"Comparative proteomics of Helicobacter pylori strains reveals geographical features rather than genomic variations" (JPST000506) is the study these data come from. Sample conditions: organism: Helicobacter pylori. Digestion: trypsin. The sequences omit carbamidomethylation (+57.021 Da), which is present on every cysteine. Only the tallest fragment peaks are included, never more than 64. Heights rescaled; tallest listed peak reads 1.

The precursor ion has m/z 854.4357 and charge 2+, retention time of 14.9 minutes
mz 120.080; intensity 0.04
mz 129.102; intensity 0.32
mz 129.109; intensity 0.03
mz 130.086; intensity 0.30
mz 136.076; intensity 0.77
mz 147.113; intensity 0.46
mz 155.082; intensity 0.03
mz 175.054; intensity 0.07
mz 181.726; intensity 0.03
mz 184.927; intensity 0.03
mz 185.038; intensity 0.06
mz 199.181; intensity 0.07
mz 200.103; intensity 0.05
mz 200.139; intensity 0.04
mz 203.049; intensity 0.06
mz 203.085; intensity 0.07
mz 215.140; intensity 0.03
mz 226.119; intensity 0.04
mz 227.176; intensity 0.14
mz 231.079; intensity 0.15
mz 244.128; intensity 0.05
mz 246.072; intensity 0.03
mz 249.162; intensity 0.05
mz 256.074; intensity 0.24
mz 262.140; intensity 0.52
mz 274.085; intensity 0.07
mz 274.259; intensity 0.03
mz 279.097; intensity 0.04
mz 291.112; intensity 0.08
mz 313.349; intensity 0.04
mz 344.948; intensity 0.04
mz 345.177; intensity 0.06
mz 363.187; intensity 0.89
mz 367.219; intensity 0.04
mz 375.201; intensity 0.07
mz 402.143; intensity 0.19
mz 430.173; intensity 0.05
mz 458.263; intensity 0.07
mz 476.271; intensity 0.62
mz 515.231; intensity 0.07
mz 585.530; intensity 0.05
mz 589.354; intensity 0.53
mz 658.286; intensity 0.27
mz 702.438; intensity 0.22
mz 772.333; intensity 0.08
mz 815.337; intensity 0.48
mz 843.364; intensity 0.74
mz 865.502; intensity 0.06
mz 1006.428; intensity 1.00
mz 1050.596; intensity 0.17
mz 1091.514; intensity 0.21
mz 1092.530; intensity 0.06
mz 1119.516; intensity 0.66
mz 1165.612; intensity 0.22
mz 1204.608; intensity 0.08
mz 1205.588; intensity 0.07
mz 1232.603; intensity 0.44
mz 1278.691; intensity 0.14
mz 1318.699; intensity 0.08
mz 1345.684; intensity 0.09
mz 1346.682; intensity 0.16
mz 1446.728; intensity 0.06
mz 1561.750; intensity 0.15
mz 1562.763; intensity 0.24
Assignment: M[Oxidation]T[Dehydrated]AQLDNAYILLTDK [90%]
Mods: oxidation on M1 and dehydration on T2 | Elemental formula: C75H122N18O25S | Error: +1.1 ppm | Backbone bonds with an ion: 12 of 14 | Source protein: Chaperonin GroEL (groEL, P42383) | Position in protein: 210-224 | Protein's organism: Helicobacter pylori | Order taken from the database: M1-T2, A3-Q4
Assignments:
147.11: y1
262.14: y2
363.19: y3
476.27: y4
589.35: y5
702.44: y6
865.50: y7
1165.61: y10
1278.69: y11
231.08: b2
430.17: b4
658.29: b6
772.33: b7
843.36: b8
1006.43: b9
1119.52: b10
1232.60: b11
1345.68: b12
1446.73: b13
1561.75: b14
129.10: y1-H2O
130.09: y1-NH3
244.13: y2-H2O
345.18: y3-H2O
458.26: y4-H2O
203.09: a2
1091.51: a10
1204.61: a11
155.08: internal-T[Dehydrated]A
199.18: internal-IL-CO
200.10: internal-AQ
215.14: internal-LT
227.18: internal-IL
136.08: Y immonium
1562.76: b14 13C